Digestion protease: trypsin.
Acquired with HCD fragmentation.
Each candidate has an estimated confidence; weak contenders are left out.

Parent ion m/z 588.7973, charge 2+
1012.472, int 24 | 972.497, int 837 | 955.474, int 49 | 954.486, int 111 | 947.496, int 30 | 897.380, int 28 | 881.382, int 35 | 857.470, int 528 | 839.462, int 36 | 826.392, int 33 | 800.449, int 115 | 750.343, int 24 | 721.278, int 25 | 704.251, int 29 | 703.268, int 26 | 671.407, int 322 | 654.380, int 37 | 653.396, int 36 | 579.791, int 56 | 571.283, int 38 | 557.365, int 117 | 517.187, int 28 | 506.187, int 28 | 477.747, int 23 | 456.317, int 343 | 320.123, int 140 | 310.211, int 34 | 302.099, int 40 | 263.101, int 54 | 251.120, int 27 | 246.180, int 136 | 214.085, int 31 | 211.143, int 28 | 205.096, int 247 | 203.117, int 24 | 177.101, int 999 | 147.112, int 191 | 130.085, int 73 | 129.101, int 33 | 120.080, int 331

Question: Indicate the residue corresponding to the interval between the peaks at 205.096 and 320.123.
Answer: The two peaks differ by 115.027; this matches aspartate (D), residue mass 115.027.

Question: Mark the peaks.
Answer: 120.080: imm. F, 129.101: y1-H2O, 130.085: y1-NH3, 147.112: y1, 177.101: a2, 205.096: b2, 211.143: int(PI), 246.180: y2, 263.101: int(FD), 302.099: int(DGE), 310.211: int(PIV), 320.123: b3, 456.317: y4, 477.747: y9-H2O²⁺, 506.187: b5, 557.365: y5, 579.791: precursor-H2O²⁺, 653.396: y6-H2O, 654.380: y6-NH3, 671.407: y6, 703.268: b7-H2O, 704.251: b7-NH3, 721.278: b7, 800.449: y7, 839.462: y8-H2O, 857.470: y8, 954.486: y9-H2O, 955.474: y9-NH3, 972.497: y9, 1012.472: b10-H2O

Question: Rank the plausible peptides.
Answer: GFDGENTPIVK
Chance of being right: 0.99

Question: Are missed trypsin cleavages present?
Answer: No missed cleavages.